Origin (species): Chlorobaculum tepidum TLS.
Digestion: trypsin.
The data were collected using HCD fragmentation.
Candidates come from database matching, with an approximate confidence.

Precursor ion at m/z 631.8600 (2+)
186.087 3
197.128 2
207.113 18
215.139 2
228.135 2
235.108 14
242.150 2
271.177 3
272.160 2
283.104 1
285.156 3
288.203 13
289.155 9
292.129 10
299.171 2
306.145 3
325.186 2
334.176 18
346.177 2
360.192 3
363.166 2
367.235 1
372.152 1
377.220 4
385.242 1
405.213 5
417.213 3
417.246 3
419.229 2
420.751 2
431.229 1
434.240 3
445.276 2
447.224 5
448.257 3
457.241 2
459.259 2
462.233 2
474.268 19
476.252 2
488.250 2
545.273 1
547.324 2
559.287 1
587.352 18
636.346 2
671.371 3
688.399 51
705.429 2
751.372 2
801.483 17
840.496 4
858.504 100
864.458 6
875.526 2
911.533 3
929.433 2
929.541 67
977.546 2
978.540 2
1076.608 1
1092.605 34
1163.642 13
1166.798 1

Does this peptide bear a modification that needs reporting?
No, none to report.

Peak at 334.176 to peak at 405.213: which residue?
The spacing of 71.037 matches alanine (A), whose residue mass is 71.037.

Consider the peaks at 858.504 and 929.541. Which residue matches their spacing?
It works out to 71.037, which fits alanine (A) (residue mass 71.037).

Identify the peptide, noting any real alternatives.
VAYAGLTLGELR
Match probability: 0.99

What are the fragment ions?
197.13	internal-LT-H2O
207.11	internal-AY-CO
215.14	internal-LT
235.11	internal-AY
242.15	internal-AGL
271.18	y2-NH3
272.16	internal-GLT
288.20	y2
292.13	internal-YAG
306.15	internal-AYA
334.18	b3
363.17	internal-AYAG
377.22	a4
385.24	internal-GLTL
405.21	b4
417.25	y3
420.75	y8-H2O++
434.24	a5
457.24	y4-NH3
462.23	b5
474.27	y4
587.35	y5
671.37	y6-NH3
688.40	y6
801.48	y7
840.50	y8-H2O
858.50	y8
911.53	y9-H2O
929.54	y9
1092.61	y10
1163.64	y11

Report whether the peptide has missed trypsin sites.
No site was missed.